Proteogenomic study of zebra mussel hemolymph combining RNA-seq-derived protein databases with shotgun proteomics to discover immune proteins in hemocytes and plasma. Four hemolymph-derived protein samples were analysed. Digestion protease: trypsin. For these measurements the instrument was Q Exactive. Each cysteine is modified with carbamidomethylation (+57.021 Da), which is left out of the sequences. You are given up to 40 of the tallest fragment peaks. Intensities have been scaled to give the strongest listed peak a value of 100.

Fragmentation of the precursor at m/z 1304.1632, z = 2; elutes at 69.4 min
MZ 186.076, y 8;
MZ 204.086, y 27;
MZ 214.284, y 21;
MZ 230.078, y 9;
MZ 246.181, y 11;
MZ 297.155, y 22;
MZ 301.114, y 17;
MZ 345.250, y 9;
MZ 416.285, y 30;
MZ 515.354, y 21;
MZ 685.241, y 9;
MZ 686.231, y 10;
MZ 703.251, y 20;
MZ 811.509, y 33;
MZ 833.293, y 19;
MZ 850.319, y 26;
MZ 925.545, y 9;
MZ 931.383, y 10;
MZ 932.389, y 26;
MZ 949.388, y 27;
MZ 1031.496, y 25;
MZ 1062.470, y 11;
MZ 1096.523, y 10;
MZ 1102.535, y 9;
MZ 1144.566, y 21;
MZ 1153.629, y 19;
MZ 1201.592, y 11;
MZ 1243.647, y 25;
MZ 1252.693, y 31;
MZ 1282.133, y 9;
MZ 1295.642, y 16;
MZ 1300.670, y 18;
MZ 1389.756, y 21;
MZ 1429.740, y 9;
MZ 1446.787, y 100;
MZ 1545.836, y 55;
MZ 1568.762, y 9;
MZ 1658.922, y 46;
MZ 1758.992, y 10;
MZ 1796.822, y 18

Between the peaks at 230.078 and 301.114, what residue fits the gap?
Subtraction gives 71.036, which matches the residue mass of alanine (A) (71.037).

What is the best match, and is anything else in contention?
1. NDATDDAFVIVGHVNNNPAQVAVVK (0.99)

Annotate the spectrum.
230.08 b(2); 246.18 y(2); 297.16 int. PAQ; 301.11 b(3); 345.25 y(3); 416.29 y(4); 515.35 y(5); 685.24 b(7)-H2O; 686.23 b(7)-NH3; 703.25 b(7); 811.51 y(8); 833.29 b(8)-NH3; 850.32 b(8); 925.55 y(9); 931.38 b(9)-H2O; 949.39 b(9); 1062.47 b(10); 1096.52 b(21)++; 1153.63 y(11); 1252.69 y(12); 1295.64 parent-NH3++; 1389.76 y(13); 1429.74 y(14)-NH3; 1446.79 y(14); 1545.84 y(15); 1658.92 y(16); 1796.82 b(17)

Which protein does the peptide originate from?
Coactosin-like protein (DPMN_149713, A0A9D4J1C8), residues 22 to 46.

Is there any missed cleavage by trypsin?
Missed cleavages: none.

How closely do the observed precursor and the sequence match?
The theoretical value, m/z 1304.1617, yields a relative error of +1.1 ppm.

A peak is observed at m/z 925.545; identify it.
The ion y(9) gives the peak at m/z 925.545; it corresponds to the last 9 residues (NPAQVAVVK), charge 1+.